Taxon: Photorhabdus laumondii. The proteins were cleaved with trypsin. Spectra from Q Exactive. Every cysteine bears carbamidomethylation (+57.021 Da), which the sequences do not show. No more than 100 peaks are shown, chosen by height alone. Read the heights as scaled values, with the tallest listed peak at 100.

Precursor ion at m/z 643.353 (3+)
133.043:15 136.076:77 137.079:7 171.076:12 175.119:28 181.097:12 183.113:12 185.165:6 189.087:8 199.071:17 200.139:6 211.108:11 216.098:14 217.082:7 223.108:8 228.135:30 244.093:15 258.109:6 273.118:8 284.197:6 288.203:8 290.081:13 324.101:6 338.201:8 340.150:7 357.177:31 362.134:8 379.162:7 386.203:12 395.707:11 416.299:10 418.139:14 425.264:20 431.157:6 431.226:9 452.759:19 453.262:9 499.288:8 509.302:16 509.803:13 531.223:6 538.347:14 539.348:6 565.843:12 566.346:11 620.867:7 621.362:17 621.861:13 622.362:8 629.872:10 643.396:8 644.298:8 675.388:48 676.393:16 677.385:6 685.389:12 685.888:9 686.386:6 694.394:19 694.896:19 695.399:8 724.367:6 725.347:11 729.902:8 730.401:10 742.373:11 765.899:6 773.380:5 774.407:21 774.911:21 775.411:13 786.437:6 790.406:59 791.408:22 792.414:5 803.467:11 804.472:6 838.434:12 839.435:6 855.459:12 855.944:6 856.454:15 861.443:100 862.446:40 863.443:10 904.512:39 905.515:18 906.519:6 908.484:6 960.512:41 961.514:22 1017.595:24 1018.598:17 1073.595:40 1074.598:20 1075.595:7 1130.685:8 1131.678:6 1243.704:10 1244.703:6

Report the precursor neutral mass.
The calculation (m/z − 1.00728) × 3 returns 1927.037 Da.

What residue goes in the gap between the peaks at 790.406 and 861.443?
The gap comes to 71.037. The residue that fits is alanine (A), residue mass 71.037.

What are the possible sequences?
1) INEINTGILVAN(+0.98)GSDLKR, probability 0.99

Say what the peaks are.
175.119  y1
200.139  a2
211.108  b2-NH3
216.098  internal NT
228.135  b2
244.093  internal NE
273.118  internal NTG
284.197  internal GIL
340.150  b3-NH3
357.177  b3
386.203  internal INTG
395.707  y7++
416.299  y3
431.226  y8++
724.367  b7-H2O
725.347  b7-NH3
729.902  y14++
730.401  y14++ iso1
742.373  b7
773.380  y7-NH3
786.437  y15++
790.406  y7
791.408  y7 iso1
792.414  y7 iso2
838.434  b8-NH3
839.435  b8-NH3 iso1
855.459  b8
861.443  y8
862.446  y8 iso1
863.443  y8 iso2
960.512  y9
961.514  y9 iso1
1073.595  y10
1074.598  y10 iso1
1075.595  y10 iso2
1243.704  y12
1244.703  y12 iso1

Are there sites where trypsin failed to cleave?
It contains 1, located after K17.

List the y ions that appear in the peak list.
y1, y3, y7, y8, y9, y10, y12, y14 and y15.

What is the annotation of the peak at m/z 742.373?
Peak at m/z 742.373, assigned b7: the first 7 residues (INEINTG), charge 1+.

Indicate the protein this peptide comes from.
Bifunctional protein GlmU (glmU, Q7NA96), residues 165 to 182.